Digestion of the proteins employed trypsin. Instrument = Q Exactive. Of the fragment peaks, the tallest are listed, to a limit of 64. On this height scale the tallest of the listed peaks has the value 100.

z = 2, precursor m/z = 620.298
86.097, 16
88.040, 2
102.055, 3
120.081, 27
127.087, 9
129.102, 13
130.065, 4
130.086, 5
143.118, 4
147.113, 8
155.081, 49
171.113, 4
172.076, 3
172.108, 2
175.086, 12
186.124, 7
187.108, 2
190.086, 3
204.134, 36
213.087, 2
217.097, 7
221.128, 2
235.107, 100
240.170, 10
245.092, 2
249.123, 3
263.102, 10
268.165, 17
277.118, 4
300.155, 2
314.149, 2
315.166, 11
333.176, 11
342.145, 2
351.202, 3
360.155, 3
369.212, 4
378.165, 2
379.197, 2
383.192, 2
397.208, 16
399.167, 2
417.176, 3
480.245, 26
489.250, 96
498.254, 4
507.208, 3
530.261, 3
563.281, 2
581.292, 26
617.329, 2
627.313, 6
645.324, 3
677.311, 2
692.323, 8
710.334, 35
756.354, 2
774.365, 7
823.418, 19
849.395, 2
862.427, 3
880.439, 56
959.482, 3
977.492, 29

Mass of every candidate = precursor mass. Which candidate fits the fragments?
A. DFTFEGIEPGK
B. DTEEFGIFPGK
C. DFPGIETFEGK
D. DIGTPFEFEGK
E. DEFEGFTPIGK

Option: C; peptide: DFPGIETFEGK. Tally of matched b and y ions: 5 for A, 2 for B, 14 for C, 5 for D and 3 for E.

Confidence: confident
Matched peaks: {"147.113": "y1", "204.134": "y2", "333.176": "y3", "480.245": "y4", "581.292": "y5", "710.334": "y6", "823.418": "y7", "880.439": "y8", "977.492": "y9", "489.250": "y9++", "263.102": "b2", "360.155": "b3", "417.176": "b4", "530.261": "b5", "129.102": "y1-H2O", "130.086": "y1-NH3", "186.124": "y2-H2O", "187.108": "y2-NH3", "315.166": "y3-H2O", "563.281": "y5-H2O", "692.323": "y6-H2O", "862.427": "y8-H2O", "959.482": "y9-H2O", "245.092": "b2-H2O", "342.145": "b3-H2O", "399.167": "b4-H2O", "88.040": "a1", "235.107": "a2", "127.087": "PG-CO internal", "143.118": "GI-CO internal", "155.081": "PG internal", "171.113": "GI internal", "221.128": "TF-CO internal", "249.123": "TF internal", "268.165": "PGI internal", "277.118": "FE internal", "300.155": "GIE internal", "378.165": "ETF internal", "397.208": "PGIE internal", "498.254": "PGIET internal", "507.208": "ETFE internal", "645.324": "PGIETF internal", "86.097": "L/I immonium", "102.055": "E immonium", "120.081": "F immonium"}